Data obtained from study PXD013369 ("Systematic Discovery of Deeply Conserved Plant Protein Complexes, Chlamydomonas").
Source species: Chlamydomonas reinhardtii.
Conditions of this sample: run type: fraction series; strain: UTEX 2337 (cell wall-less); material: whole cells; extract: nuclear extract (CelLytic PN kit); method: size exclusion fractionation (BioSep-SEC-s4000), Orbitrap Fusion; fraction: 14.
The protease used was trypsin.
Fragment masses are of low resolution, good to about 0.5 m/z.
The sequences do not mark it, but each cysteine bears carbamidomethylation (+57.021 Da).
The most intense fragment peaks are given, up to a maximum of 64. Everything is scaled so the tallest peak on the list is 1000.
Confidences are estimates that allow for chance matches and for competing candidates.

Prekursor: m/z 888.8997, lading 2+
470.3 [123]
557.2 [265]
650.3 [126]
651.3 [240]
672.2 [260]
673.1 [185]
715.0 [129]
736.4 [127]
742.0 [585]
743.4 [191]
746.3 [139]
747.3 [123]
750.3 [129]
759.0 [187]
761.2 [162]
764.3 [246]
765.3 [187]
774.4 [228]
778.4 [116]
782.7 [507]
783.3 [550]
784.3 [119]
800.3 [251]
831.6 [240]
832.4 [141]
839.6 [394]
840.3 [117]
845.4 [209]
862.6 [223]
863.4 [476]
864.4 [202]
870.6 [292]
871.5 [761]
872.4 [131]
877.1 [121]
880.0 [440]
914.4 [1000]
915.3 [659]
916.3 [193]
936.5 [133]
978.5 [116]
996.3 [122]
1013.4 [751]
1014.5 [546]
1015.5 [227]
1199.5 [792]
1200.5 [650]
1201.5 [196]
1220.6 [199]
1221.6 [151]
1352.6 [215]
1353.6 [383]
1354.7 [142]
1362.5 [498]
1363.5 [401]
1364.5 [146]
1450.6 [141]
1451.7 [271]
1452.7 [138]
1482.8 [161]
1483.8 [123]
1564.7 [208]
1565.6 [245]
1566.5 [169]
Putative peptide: VLN[Deamidated]SYWVNQDSCYK - leaning, 75%
Observed mass: 1775.785 Da
Peak labels: 470.3 y3; 557.2 y4; 672.2 y5; 800.3 y6; 914.4 y7; 1013.4 y8; 1199.5 y9; 1362.5 y10; 1564.7 y12; 782.7 y12 2+; 839.6 y13 2+; 764.3 b6; 863.4 b7; 1220.6 b10; 746.3 b6-H2O; 845.4 b7-H2O; 1450.6 b12-NH3; 736.4 a6; 880.0 precursor-H2O 2+; 864.4 b7 isotope; 915.3 y7 isotope; 1014.5 y8 isotope; 1200.5 y9 isotope; 1221.6 b10 isotope; 1363.5 y10 isotope; 1565.6 y12 isotope